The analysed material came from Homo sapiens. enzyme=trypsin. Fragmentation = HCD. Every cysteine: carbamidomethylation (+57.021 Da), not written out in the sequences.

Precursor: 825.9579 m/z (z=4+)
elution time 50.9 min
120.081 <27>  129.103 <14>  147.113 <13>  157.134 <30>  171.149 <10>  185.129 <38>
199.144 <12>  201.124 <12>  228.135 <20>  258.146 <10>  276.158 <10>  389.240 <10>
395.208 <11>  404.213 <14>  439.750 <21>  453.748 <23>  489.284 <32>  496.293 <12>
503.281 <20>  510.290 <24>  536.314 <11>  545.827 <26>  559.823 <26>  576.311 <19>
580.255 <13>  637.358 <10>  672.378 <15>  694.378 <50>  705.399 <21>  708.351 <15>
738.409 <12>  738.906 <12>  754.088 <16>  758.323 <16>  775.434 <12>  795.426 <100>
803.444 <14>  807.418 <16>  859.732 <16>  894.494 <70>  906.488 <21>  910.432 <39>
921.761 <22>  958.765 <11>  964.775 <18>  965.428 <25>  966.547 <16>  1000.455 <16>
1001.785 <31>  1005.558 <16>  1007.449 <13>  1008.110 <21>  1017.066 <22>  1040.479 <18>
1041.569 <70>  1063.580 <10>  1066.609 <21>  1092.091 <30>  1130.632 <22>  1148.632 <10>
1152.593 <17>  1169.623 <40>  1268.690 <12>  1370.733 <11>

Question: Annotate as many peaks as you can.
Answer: 120.081 is F immonium, 129.103 is y1-H2O, 147.113 is y1, 157.134 is int(AL-CO), 171.149 is int(VV-CO), 185.129 is int(AL), 199.144 is int(VV), 201.124 is int(TV), 228.135 is int(VQ), 258.146 is y2-H2O, 276.158 is y2, 389.240 is y3, 395.208 is b6-H2O++, 404.213 is b6++, 453.748 is b7++, 503.281 is b8++, 536.314 is y4, 559.823 is b9++, 576.311 is y10-H2O++, 580.255 is b4, 637.358 is y5, 694.378 is y6, 708.351 is b5, 738.409 is b14++, 738.906 is b14++ M+1, 754.088 is b22+++, 795.426 is y7, 807.418 is b6, 894.494 is y8, 906.488 is b7, 966.547 is b19++, 1005.558 is b8, 1017.066 is b20++, 1041.569 is y9, 1063.580 is y21++, 1066.609 is b21++, 1092.091 is y22++, 1130.632 is b22++, 1148.632 is y23++, 1152.593 is y10-NH3, 1169.623 is y10, 1268.690 is y11

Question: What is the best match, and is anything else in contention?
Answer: MREYKVVVLGSGGVGKSALTVQFVTGTFIEK (prob. 0.99)

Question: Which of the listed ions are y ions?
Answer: y1, y2, y3, y4, y5, y6, y7, y8, y9, y10, y11, y21, y22 and y23.

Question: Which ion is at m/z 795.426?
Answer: You are looking at y7 at m/z 795.426, which corresponds to the last 7 residues (TGTFIEK), charge 1+.

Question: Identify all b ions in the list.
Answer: b4, b5, b6, b7, b8, b9, b14, b19, b20, b21 and b22.